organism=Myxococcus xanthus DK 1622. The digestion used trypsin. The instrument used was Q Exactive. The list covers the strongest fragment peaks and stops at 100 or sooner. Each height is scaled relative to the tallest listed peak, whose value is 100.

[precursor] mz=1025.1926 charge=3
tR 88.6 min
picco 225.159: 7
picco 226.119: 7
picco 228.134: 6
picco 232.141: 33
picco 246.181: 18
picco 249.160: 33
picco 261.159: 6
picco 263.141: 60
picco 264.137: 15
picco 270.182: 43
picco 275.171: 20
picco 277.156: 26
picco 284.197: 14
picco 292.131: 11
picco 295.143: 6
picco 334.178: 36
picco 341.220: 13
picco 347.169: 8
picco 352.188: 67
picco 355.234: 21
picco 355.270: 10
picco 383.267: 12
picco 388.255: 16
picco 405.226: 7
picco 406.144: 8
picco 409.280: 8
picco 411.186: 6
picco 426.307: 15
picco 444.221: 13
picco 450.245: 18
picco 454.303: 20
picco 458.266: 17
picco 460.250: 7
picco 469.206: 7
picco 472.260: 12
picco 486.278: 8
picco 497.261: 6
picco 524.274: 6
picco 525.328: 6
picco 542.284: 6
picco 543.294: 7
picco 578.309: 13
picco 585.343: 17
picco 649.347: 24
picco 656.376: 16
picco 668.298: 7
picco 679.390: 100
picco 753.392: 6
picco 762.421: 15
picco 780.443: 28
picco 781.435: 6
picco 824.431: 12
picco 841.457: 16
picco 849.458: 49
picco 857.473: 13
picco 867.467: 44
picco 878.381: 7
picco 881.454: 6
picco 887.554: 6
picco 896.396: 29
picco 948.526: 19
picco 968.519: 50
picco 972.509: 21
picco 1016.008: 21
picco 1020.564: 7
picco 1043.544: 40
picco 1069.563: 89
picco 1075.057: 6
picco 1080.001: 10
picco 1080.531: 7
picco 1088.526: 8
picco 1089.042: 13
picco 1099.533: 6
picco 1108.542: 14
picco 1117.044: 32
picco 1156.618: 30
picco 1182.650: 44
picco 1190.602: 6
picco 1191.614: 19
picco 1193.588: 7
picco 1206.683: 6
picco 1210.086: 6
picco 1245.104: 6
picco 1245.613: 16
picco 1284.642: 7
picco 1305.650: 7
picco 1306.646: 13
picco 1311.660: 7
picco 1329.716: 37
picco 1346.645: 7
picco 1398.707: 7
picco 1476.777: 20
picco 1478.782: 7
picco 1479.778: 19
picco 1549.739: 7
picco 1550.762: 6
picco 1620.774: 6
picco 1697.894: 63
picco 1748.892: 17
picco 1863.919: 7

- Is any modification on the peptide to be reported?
  Yes. Modification(s): deamidation on N14.

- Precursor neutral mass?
  3072.556 Da, calculated as (m/z − 1.00728) × 3.

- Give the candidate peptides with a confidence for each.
  VGLLAMANAGPNTN[Deamidated]GSQFFITTSTPGHLAGK 0.85

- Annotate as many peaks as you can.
  - y3, 275.171
- y4, 388.255
- y7, 679.390
- y8, 780.443
- y9, 867.467
- y10, 968.519
- y11, 1069.563
- y12, 1182.650
- y13, 1329.716
- y14, 1476.777
- y17, 1748.892
- y18, 1863.919
- y21 2+, 1088.526
- y22 2+, 1117.044
- y25 2+, 1245.104
- b3, 270.182
- b4, 383.267
- b5, 454.303
- b6, 585.343
- b7, 656.376
- b9, 841.457
- y8-H2O, 762.421
- y9-H2O, 849.458
- y22-NH3 2+, 1108.542
- b8-NH3, 753.392
- b9-NH3, 824.431
- b10-NH3, 881.454
- b13-NH3, 1193.588
- a4, 355.270
- a5, 426.307
- int(AGP), 226.119
- int(FI), 261.159
- int(GLL), 284.197
- int(FF), 295.143
- int(GLLA), 355.234
- int(PGHL), 405.226
- y25 2+ isotope, 1245.613